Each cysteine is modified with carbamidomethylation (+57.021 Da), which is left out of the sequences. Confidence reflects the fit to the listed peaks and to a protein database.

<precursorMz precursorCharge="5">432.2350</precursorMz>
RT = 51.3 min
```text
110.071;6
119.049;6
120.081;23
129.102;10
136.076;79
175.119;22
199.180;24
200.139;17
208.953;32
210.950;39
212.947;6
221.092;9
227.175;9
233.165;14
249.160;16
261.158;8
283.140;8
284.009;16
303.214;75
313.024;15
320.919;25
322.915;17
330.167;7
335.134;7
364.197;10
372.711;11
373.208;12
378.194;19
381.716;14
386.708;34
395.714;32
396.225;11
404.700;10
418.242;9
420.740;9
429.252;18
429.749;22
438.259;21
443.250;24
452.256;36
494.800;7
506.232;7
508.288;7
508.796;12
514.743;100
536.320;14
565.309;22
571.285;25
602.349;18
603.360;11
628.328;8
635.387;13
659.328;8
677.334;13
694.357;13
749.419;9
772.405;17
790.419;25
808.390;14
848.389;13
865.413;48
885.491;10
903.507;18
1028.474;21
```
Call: EKHPANLILIYGNEFDKR
Confidence: near certain, 99%
Other possibilities: n/a
Mods: none
Chemical formula: C98H153N27O28
Theoretical neutral mass: 2156.1378 Da
Error: +0.4 ppm
Backbone bonds with an ion: 12 of 17
Protein match: Interleukin-20 receptor subunit alpha (IL20RA, Q9UHF4)
Position in protein: 282-299
Matched peaks:
y8^2 514.743
immonium Y 136.076
y2 303.214
y7 865.413
b8^2 452.256
b7-H2O^2 386.708
b7^2 395.714
b7 790.419
y9^2 571.285
int(LI-CO) 199.180
b8-H2O^2 443.250
immonium F 120.081
y1 175.119
y4 565.309
y8 1028.474
b8 903.507
b7-H2O 772.405
y6 808.390
y5 694.357
y7-NH3 848.389
b6 677.334
b9^2 508.796
int(PANL) 396.225
y6^2 404.700
b8-H2O 885.491
y3 418.242
int(LI) 227.175
int(YG) 221.092
int(PAN) 283.140
b6-H2O 659.328
int(YGN) 335.134
y8-NH3^2 506.232
b6-H2O^2 330.167
immonium H 110.071

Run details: Taxonomy: Homo sapiens. Protease: trypsin. Method used for fragmentation: HCD.